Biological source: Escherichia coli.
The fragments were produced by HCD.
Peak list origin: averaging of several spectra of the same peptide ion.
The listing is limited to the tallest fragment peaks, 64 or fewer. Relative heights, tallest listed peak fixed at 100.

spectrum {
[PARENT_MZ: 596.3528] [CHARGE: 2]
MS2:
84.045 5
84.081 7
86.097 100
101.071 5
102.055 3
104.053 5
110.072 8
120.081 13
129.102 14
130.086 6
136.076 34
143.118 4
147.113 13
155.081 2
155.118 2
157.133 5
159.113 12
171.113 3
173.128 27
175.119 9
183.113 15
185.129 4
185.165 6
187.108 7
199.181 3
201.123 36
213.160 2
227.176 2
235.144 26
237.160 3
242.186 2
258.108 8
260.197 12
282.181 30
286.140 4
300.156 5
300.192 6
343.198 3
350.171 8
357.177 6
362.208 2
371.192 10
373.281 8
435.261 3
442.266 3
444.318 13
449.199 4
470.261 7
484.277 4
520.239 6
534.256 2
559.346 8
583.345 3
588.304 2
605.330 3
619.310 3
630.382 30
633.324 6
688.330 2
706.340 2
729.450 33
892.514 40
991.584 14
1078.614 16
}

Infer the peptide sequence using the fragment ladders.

The 2+ precursor ion, m/z 596.3528, has neutral mass 1190.691 Da.

y ions, from the C-terminus, starting at water plus a proton (19.018):
y1 147.113: +128.095 = K
y2 260.197: +113.084 = L/I
y3 373.281: +113.084 = L/I
y4 444.318: +71.037 = A
y5 559.346: +115.028 = D
y6 630.382: +71.036 = A
y7 729.450: +99.068 = V
y8 892.514: +163.064 = Y
y9 991.584: +99.070 = V
y10 1078.614: +87.030 = S
How far from the last y ion to MH+? 113.08 = L/I

b ladder as read from the N-terminus, with a proton (1.007) as the base:
b2 201.123: +200.116 = possibly L/I + S, or T + V
b3 300.192: +99.069 = V

Record: peptide ISVYVADALLK, matched; mass 1190.691 Da, calculated. The masses do not tell L from I, so that choice is not read from the ladders.

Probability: 99%
Assigned peaks: 84.081 -> imm. K-NH3; 86.097 -> imm. L/I; 129.102 -> y1-H2O; 130.086 -> y1-NH3; 136.076 -> imm. Y; 143.118 -> int. VA-CO; 147.113 -> y1; 157.133 -> int. AL-CO; 159.113 -> int. SV-CO; 171.113 -> int. VA; 173.128 -> a2; 183.113 -> b2-H2O; 185.129 -> int. AL; 187.108 -> int. SV; 199.181 -> int. LL-CO; 201.123 -> b2; 227.176 -> int. LL; 242.186 -> y2-H2O; 258.108 -> int. ADA; 260.197 -> y2; 282.181 -> b3-H2O; 286.140 -> int. VAD; 300.156 -> int. DAL; 300.192 -> b3; 350.171 -> int. SVY; 357.177 -> int. VADA; 362.208 -> int. VYV; 371.192 -> int. ADAL; 373.281 -> y3; 444.318 -> y4; 449.199 -> int. YVAD; 559.346 -> y5; 630.382 -> y6; 729.450 -> y7; 892.514 -> y8; 991.584 -> y9; 1078.614 -> y10